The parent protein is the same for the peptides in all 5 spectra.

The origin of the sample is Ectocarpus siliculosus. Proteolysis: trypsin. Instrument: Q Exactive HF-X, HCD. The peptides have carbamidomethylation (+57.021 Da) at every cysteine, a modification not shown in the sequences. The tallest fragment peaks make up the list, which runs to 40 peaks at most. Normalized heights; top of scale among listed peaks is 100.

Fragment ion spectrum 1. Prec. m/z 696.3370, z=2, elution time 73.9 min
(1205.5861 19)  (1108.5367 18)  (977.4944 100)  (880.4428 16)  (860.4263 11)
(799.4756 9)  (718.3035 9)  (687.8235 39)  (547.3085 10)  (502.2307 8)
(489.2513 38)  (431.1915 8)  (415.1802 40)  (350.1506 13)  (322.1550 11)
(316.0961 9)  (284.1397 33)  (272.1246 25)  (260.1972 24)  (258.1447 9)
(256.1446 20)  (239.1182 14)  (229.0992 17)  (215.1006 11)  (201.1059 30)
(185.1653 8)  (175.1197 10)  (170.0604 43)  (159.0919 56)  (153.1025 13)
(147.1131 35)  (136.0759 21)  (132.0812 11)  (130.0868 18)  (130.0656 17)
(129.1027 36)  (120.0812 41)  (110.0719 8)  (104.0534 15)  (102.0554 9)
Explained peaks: 147.1131 -> y1 +K; 260.1972 -> y2 +L; 547.3085 -> y5 +ASE; 880.4428 -> y8 +GFE; 977.4944 -> y9 +P; 489.2513 -> y9++; 1108.5367 -> y10 +M; 1205.5861 -> y11 +P; 284.1397 -> b2 +WP; 415.1802 -> b3 +M; 129.1027 -> y1-H2O; 130.0868 -> y1-NH3; 256.1446 -> a2; 687.8235 -> parent-NH3++; 201.1059 -> internal PM-CO; 229.0992 -> internal PM; 431.1915 -> internal PGFE; 502.2307 -> internal PGFEA; 102.0554 -> Imm-E; 104.0534 -> Imm-M; 120.0812 -> Imm-F; 159.0919 -> Imm-W
Rank 1: WPMPGFEASELK
P(correct): 99%

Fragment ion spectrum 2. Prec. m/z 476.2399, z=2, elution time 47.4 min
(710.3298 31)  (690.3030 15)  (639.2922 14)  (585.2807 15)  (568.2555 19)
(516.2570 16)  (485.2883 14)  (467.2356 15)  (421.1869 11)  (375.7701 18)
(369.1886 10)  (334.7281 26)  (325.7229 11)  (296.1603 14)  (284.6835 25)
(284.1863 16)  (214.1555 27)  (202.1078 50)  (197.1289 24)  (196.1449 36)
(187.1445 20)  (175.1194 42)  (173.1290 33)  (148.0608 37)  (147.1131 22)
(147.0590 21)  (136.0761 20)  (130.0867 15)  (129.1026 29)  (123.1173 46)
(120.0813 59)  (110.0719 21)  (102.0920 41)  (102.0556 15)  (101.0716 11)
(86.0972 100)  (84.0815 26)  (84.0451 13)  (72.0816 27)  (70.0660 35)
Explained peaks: 175.1194 -> y1 +R; 421.1869 -> y3 +MD; 568.2555 -> y4 +F; 639.2922 -> y5 +A; 710.3298 -> y6 +A; 296.1603 -> b3-NH3; 101.0716 -> a1; 214.1555 -> a2; 467.2356 -> parent-H2O++; 84.0451 -> Imm-Q-NH3; 86.0972 -> Imm-L/I; 120.0813 -> Imm-F
Rank 1: QIAAFMDR
P(correct): 99%

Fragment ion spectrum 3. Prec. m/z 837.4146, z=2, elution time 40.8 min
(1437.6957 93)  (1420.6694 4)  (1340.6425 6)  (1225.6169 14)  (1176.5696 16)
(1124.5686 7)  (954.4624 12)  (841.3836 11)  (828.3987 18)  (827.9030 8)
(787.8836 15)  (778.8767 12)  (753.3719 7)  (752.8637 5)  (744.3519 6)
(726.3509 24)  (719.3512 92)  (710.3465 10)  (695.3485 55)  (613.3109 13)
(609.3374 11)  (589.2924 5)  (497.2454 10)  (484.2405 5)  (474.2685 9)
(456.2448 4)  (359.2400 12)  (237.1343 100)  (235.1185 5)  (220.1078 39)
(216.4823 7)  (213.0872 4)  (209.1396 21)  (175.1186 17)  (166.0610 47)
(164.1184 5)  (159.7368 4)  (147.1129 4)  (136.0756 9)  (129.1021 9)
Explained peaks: 175.1186 -> y1 +R; 359.2400 -> y3 +LA; 474.2685 -> y4 +D; 589.2924 -> y5 +D; 726.3509 -> y6 +H; 841.3836 -> y7 +D; 954.4624 -> y8 +I; 1124.5686 -> y10 +GL; 1225.6169 -> y11 +T; 613.3109 -> y11++; 1340.6425 -> y12 +D; 1437.6957 -> y13 +P; 719.3512 -> y13++; 787.8836 -> y14++ +H; 237.1343 -> b2 +VH; 1420.6694 -> y13-NH3; 710.3465 -> y13-H2O++; 778.8767 -> y14-H2O++; 209.1396 -> a2; 213.0872 -> internal PD; 235.1185 -> internal HP; 484.2405 -> internal PDTGL
Rank 1: VHPDTGLIDHDDLAR
P(correct): 99%

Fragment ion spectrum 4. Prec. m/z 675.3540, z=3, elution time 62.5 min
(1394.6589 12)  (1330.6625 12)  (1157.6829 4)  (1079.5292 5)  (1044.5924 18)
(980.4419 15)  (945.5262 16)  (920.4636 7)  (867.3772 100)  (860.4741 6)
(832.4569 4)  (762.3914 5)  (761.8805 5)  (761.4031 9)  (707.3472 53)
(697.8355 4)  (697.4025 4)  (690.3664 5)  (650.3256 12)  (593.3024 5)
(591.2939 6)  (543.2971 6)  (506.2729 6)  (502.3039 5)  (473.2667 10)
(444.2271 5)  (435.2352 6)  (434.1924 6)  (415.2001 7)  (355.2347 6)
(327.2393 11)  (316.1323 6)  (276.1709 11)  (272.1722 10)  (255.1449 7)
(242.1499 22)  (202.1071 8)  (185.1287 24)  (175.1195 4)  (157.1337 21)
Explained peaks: 175.1195 -> y1 +R; 272.1722 -> y2 +P; 435.2352 -> y3 +Y; 506.2729 -> y4 +A; 593.3024 -> y5 +S; 650.3256 -> y6 +G; 707.3472 -> y7 +G; 867.3772 -> y8 +C; 434.1924 -> y8++; 1079.5292 -> y10 +VI; 1394.6589 -> y13 +PAM(ox); 697.8355 -> y13++; 761.8805 -> y14++ +K; 920.4636 -> y17++ +GLF; 185.1287 -> b2 +LA; 242.1499 -> b3 +G; 355.2347 -> b4 +L; 502.3039 -> b5 +F; 945.5262 -> b9; 473.2667 -> b9++; 1044.5924 -> b10 +V; 1157.6829 -> b11 +I; 255.1449 -> y2-NH3; 1330.6625 -> y13-CH4SO; 157.1337 -> a2; 327.2393 -> a4; 276.1709 -> internal FK; 316.1323 -> internal PAM(ox); 415.2001 -> internal PAM(ox)V; 444.2271 -> internal KPAM(ox)
Rank 1: LAGLFKPAM(ox)VICGGSAYPR
P(correct): 99%

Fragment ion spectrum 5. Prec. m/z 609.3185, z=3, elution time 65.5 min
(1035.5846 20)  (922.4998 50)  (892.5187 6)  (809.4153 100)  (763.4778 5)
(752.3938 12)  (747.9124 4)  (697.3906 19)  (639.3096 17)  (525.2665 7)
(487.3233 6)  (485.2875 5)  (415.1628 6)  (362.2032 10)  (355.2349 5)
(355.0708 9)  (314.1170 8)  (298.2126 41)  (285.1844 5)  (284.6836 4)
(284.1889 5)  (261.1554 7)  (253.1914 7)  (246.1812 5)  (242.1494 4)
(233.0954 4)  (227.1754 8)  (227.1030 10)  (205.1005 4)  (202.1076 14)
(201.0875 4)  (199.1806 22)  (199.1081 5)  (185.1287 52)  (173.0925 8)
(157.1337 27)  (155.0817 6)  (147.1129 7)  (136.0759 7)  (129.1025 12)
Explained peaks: 147.1129 -> y1 +K; 246.1812 -> y2 +V; 487.3233 -> y4 +IQ; 763.4778 -> y6 +YI; 892.5187 -> y7 +E; 697.3906 -> y11++; 747.9124 -> y12++ +T; 201.0875 -> b2 +EA; 129.1025 -> y1-H2O; 314.1170 -> b3-H2O; 415.1628 -> b4-H2O; 173.0925 -> a2; 136.0759 -> Imm-Y
Rank 1: EAMTPEFKEYIIQVK
P(correct): 99%

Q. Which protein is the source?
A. Serine hydroxymethyltransferase (SHMT2, D8LFD6).

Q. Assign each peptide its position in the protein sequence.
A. VHPDTGLIDHDDLAR (170-184), LAGLFKPAMVICGGSAYPR (185-203), EAMTPEFKEYIIQVK (302-316), QIAAFMDR (404-411), WPMPGFEASELK (454-465).

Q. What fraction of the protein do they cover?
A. 15% (69 of 471 residues).